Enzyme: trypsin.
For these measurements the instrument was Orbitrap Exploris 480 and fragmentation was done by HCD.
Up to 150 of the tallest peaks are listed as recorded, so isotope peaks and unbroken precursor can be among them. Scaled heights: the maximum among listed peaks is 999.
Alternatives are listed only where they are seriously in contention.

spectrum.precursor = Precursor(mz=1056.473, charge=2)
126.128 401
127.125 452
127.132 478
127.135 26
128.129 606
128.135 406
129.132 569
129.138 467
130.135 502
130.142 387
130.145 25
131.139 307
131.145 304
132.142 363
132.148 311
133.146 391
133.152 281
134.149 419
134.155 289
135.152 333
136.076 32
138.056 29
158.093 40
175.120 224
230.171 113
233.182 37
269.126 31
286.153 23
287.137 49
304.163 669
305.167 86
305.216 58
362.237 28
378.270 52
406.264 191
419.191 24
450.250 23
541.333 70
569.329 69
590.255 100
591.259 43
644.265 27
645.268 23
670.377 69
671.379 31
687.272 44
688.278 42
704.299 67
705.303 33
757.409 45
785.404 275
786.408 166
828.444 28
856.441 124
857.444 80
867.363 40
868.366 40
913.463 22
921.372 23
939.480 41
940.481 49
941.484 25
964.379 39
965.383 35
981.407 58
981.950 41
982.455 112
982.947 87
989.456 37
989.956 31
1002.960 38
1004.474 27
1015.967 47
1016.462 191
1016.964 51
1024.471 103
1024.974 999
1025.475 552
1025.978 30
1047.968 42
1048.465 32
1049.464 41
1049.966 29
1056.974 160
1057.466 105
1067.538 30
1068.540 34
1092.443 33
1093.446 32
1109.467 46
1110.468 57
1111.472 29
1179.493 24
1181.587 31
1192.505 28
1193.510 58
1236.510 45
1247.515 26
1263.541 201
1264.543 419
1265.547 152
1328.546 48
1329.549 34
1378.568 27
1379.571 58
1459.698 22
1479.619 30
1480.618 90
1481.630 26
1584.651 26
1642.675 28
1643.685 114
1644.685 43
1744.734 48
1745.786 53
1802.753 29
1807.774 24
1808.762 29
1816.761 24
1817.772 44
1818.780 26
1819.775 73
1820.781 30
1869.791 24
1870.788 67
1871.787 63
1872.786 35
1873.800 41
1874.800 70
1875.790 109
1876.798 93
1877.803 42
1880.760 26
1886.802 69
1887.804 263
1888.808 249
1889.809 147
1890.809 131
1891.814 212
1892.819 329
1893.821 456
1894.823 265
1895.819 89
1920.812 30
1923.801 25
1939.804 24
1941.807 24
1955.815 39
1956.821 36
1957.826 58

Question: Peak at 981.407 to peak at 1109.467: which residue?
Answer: Delta = 128.060; match: glutamine (Q) (residue mass 128.059).

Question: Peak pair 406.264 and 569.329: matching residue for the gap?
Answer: The spacing of 163.065 matches tyrosine (Y), whose residue mass is 163.063.

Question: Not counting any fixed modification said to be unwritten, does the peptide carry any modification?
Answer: Yes, a TMTpro tag on the N-terminus and oxidation on M6.

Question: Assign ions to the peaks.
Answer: y1 (175.120) | y2 (304.163) | y3 (419.191) | y5 (590.255) | y6 (704.299) | y7 (867.363) | y8 (981.407) | y9 (1109.467) | b1 (406.264) | b2 (569.329) | b3 (670.377) | b4 (785.404) | b5 (856.441) | y1-17 (158.093) | y2-18 (286.153) | y2-17 (287.137) | y6-17 (687.272) | y8-17 (964.379) | y9-17 (1092.443) | y10-64 (1192.505) | y11-64 (1263.541) | y12-64 (1378.568) | y13-64 (1479.619) | y14-64 (1642.675) | b6-64 (939.480) | b7-64 (1067.538) | b8-64 (1181.587) | b14-17 (1920.812) | a1 (378.270) | a2 (541.333) | a4 (757.409) | a5 (828.444) | p-64^2+ (1024.471) | p-17^2+ (1047.968) | imm Y (136.076) | intact tag (305.216) | reporter (126.128) | reporter (127.125) | reporter (127.132) | reporter (127.135) | reporter (128.129) | reporter (128.135) | reporter (129.132) | reporter (129.138) | reporter (130.135) | reporter (130.142) | reporter (130.145) | reporter (131.139) | reporter (131.145) | reporter (132.142) | reporter (132.148) | reporter (133.146) | reporter (133.152) | reporter (134.149) | reporter (134.155) | reporter (135.152) | y2 iso1 (305.167) | y5 iso1 (591.259) | b3 iso1 (671.379) | y6 iso1 (705.303) | b4 iso1 (786.408) | b5 iso1 (857.444) | y7 iso1 (868.366) | b6-64 iso1 (940.481) | b6-64 iso2 (941.484) | y8-17 iso1 (965.383) | p-17^2+ iso1 (1048.465) | b7-64 iso1 (1068.540) | y9-17 iso1 (1093.446) | y9 iso1 (1110.468) | y9 iso2 (1111.472)

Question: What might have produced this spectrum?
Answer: [TMTpro]-TYTDAM[Oxidation]QNYNGNDER
How sure: confident

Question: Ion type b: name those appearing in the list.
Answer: b1, b2, b3, b4 and b5.

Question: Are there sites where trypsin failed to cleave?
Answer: It has none.